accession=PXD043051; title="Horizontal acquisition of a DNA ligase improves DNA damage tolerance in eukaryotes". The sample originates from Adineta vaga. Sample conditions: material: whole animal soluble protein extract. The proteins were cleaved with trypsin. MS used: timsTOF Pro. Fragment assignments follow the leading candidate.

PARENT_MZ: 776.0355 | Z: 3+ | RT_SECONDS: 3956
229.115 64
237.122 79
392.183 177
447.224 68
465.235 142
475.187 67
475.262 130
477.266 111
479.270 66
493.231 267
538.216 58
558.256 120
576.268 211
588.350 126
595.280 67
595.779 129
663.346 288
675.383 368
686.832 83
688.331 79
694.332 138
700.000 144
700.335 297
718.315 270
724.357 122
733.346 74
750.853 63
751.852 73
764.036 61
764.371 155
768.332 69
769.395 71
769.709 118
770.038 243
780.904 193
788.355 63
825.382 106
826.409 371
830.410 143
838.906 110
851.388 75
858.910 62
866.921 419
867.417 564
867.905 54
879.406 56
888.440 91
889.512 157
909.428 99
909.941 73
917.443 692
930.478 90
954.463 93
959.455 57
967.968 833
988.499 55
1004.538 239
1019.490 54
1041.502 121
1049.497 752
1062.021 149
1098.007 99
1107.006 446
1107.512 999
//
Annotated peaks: [(229.115, "b2"), (392.183, "b3"), (465.235, "a4"), (477.266, "y5"), (493.231, "b4"), (576.268, "b5-H2O"), (663.346, "y6"), (686.832, "b12²⁺"), (700.000, "y18³⁺"), (700.335, "y18³⁺ isotope"), (724.357, "y12²⁺"), (750.853, "b13²⁺"), (770.038, "parent-H2O³⁺"), (780.904, "y13²⁺"), (826.409, "y7"), (866.921, "y15²⁺"), (867.417, "y15²⁺ isotope"), (879.406, "b8"), (917.443, "y16²⁺"), (954.463, "y8"), (959.455, "y17-NH3²⁺"), (967.968, "y17²⁺"), (1049.497, "y18²⁺"), (1098.007, "y19-H2O²⁺"), (1107.006, "y19²⁺"), (1107.512, "y19²⁺ isotope")]
Top candidate: IDYTTGDLHENLQYWTAASK (prob. 99%)
Modified residues: none; Chemical formula: C104H152N26O35; Calculated mass: 2325.0913 Da; Share of listed intensity explained: 65%; Cleavages seen: 11 of 19; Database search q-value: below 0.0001; Order not fixed by the main ion series: G6-D7, H9-L12, T16-K20